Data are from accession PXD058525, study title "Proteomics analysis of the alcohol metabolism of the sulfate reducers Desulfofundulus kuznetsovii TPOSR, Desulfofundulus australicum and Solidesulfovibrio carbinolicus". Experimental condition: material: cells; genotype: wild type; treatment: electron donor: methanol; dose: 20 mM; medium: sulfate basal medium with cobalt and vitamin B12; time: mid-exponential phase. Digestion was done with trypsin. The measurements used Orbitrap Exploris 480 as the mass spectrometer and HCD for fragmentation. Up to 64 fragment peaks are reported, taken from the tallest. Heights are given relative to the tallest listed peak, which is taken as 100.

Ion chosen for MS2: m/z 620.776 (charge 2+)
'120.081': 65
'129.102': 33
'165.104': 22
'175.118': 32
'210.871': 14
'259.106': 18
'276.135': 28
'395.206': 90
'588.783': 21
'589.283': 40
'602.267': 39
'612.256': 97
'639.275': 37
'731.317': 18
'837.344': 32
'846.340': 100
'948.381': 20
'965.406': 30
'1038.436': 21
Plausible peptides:
* RGMAADEDGYR | 0.90
Modified residues: none
Chemical formula: C49H77N17O19S
Protein match: Alanine--tRNA ligase (alaS, A0A4P6HHZ8)
Residues: 414-424
Precursor neutral mass: 1239.537 Da
Fragment annotation: 175.118 (y1); 395.206 (y3); 602.267 (b6); 612.256 (parent-NH3++); 639.275 (y5); 731.317 (b7); 846.340 (b8)